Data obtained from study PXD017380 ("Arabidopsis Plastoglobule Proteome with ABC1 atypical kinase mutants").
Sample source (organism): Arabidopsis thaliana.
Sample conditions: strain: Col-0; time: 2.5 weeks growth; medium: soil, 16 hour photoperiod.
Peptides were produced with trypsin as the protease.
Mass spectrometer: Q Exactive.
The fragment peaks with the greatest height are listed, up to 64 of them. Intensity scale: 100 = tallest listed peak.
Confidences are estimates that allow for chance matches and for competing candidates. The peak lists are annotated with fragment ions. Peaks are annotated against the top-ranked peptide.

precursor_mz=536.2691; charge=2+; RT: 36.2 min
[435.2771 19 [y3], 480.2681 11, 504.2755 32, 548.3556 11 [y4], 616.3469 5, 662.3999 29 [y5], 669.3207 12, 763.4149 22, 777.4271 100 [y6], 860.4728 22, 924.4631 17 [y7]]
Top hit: FM(ox)DNLFLR
Probability: 0.99
Mods: oxidation on M2 | Chemical formula: C49H74N12O13S | Calculated monoisotopic mass: 1070.5219 Da | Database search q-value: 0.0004 | Observed mass: 1070.524 Da | Order not shown by the fragments: F6-R8